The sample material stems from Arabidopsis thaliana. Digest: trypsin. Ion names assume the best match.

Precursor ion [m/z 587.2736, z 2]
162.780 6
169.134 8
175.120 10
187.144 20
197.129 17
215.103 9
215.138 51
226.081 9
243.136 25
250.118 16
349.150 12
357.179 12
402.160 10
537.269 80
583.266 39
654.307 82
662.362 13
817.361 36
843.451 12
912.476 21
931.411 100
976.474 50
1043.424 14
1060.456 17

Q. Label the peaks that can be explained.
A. y(7) (931.411), y(5) (654.307), a(2) (215.138), y(4) (583.266), y(6) (817.361), b(2) (243.136), y(8) (1060.456), y(8)-NH3 (1043.424), internal NYA (349.150), b(3) (357.179), y(1) (175.120)

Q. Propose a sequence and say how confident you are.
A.
  LENYAYNMR (confidence 99%)

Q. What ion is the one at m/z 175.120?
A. The signal at m/z 175.120 is annotated y(1): the last residue (R), charge 1+.

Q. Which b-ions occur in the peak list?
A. b2 and b3.